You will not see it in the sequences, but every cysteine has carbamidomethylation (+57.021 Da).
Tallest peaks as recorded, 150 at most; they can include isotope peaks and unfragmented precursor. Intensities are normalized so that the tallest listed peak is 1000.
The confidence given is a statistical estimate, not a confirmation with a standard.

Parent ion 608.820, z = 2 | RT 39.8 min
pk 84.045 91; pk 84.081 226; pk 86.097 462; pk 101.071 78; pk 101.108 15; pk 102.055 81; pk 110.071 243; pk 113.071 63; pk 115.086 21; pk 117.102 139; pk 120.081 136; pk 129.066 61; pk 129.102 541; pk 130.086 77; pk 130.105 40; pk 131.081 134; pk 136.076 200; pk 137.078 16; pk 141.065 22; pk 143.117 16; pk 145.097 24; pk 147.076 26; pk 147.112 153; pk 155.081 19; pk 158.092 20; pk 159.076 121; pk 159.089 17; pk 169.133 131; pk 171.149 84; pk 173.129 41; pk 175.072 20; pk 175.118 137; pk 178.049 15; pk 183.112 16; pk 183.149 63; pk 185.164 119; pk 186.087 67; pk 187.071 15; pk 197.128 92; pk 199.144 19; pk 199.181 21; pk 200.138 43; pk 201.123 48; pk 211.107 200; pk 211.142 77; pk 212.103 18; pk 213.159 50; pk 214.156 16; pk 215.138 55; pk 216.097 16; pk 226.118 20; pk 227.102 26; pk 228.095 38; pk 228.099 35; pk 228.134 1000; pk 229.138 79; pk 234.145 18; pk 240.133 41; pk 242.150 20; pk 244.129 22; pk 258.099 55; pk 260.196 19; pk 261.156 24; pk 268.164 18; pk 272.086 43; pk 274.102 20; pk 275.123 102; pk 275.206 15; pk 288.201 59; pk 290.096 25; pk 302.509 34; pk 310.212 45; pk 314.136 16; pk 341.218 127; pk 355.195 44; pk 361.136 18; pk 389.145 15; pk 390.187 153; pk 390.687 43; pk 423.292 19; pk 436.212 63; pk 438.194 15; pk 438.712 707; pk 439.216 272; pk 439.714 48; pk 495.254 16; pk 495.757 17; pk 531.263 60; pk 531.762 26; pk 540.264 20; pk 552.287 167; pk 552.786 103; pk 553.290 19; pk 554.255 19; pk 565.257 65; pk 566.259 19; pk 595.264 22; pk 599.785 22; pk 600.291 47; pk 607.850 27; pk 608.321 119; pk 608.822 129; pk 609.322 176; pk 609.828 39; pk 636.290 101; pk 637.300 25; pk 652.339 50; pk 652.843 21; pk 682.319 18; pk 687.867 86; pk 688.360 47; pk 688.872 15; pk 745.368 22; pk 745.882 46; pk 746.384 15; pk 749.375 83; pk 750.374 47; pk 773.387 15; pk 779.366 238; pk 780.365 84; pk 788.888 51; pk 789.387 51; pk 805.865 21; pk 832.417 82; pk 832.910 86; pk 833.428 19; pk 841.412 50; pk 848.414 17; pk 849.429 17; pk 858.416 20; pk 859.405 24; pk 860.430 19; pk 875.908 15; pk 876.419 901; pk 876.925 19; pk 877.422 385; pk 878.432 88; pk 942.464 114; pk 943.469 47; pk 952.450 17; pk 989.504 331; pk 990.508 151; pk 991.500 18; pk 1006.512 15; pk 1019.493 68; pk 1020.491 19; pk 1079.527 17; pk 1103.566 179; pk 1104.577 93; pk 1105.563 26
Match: VQLPPQDYTR
Confidence: 99%
Runners-up: none close
Modifications: none
Chemical formula: C54H85N15O17
From protein: Dihydrolipoyllysine-residue succinyltransferase component of 2-oxoglutarate dehydrogenase complex, mitochondrial (100120735, A0A7M7G6E5)
Fragment assignments: [(175.118, "y(1)"), (554.255, "y(4)"), (682.319, "y(5)"), (779.366, "y(6)"), (390.187, "y(6)^2+"), (876.419, "y(7)"), (438.712, "y(7)^2+"), (989.504, "y(8)"), (495.254, "y(8)^2+"), (228.134, "b(2)"), (341.218, "b(3)"), (158.092, "y(1)-17"), (858.416, "y(7)-18"), (211.107, "b(2)-17"), (200.138, "a(2)"), (608.822, "precursor^2+"), (183.149, "int. LP-28"), (211.142, "int. LP"), (214.156, "int. QL-28"), (226.118, "int. PQ"), (242.150, "int. QL"), (438.194, "int. PPQD"), (84.045, "immonium Q-17"), (86.097, "immonium L/I"), (101.071, "immonium Q"), (136.076, "immonium Y"), (137.078, "immonium Y iso1"), (229.138, "b(2) iso1"), (390.687, "y(6)^2+ iso1"), (439.216, "y(7)^2+ iso1"), (439.714, "y(7)^2+ iso2"), (495.757, "y(8)^2+ iso1"), (609.322, "precursor^2+ iso1"), (609.828, "precursor^2+ iso2"), (780.365, "y(6) iso1"), (877.422, "y(7) iso1"), (878.432, "y(7) iso2"), (990.508, "y(8) iso1")]
Looks chimeric with: ASSSDASLPEKLAESSSR/3 at m/z 607.97, with b(2) 159.076, y(4) 436.212, y(5) 565.257, y(6) 636.290, y(7) 749.375, y(9) 1006.512, y(10) 1103.566

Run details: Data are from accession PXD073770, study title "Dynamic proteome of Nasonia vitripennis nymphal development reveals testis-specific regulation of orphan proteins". Origin (species): Nasonia vitripennis. Cleaved with trypsin. The mass spectrometer used for acquisition was Q Exactive HF.